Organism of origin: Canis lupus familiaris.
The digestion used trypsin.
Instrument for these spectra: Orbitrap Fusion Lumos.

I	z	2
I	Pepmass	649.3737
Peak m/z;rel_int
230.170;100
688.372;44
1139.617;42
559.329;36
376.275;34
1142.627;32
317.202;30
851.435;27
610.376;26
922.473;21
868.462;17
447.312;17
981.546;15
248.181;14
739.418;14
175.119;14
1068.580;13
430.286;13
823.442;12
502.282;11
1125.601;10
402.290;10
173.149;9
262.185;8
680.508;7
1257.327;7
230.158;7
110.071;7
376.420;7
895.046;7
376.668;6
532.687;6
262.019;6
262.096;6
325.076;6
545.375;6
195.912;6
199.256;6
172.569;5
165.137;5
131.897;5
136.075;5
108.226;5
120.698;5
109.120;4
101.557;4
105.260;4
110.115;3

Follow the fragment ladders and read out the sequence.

Precursor neutral mass is 1296.733 Da (m/z 649.3737, charge state 2+).

The y-ion series, read from the C-terminus, with a start of 19.018 (water plus a proton):
y1 376.275: +357.257 = K(+229.16)
y2 447.312: +71.037 = A
y3 610.376: +163.064 = Y
y4 739.418: +129.042 = E
y5 868.462: +129.044 = E
y6 981.546: +113.084 = L/I
From the last y ion up to MH+: 316.19 = S with the terminal +229.16

b series, reading in from the N-terminus, initial value a proton (1.007):
b1 317.202: +316.195 = S with the terminal +229.16
b2 430.286: +113.084 = L/I
b3 559.329: +129.043 = E
b4 688.372: +129.043 = E
b5 851.435: +163.063 = Y
b6 922.473: +71.038 = A
The gap from the last b ion to the whole peptide (MH+, less water) is 357.26, which corresponds to K(+229.16)

The assignment is (tmt)-SIEEYAK(tmt), and calculation gives its mass as 1296.733 Da. Note that the steps do not separate L from I.

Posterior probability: 0.99
Assignments: 136.075 (imm Y) | 230.170 (tag ion) | 317.202 (b1) | 376.275 (y1) | 402.290 (a2) | 430.286 (b2) | 447.312 (y2) | 559.329 (b3) | 610.376 (y3) | 688.372 (b4) | 739.418 (y4) | 823.442 (a5) | 851.435 (b5) | 868.462 (y5) | 922.473 (b6) | 981.546 (y6)